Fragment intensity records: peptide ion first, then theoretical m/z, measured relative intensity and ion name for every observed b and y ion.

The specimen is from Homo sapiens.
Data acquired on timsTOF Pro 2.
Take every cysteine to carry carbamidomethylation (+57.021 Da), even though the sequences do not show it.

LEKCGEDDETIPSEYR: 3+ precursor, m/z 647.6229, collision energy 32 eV
326.1585 62 y_5++
338.1823 22 y_2
474.1924 25 b_8++
531.2595 24 b_4
538.7137 51 b_9++
554.2569 31 y_4
555.2591 17 y_9++
588.2810 20 b_5
589.2375 45 b_10++
612.7726 41 y_10++
651.3097 100 y_5
764.3937 27 y_6
849.8674 59 y_14++
865.4414 25 y_7
947.3775 45 b_8
1076.4200 14 b_9
1177.4678 22 b_10
1290.5519 20 b_11

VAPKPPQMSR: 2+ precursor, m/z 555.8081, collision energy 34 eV
393.1915 45 y_3
493.3133 42 b_5
521.2501 23 y_4
618.3028 60 y_5
715.3556 100 y_6
843.4506 32 y_7
849.4651 27 b_8
940.5033 25 y_8
1011.5404 20 y_9

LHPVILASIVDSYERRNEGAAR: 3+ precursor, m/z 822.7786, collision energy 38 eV
251.1503 33 b_2
447.2714 100 b_4
654.8238 68 y_11++
953.9901 75 y_17++
1010.5322 42 y_18++
1060.0664 63 y_19++
1108.5928 65 y_20++
1158.6881 36 b_11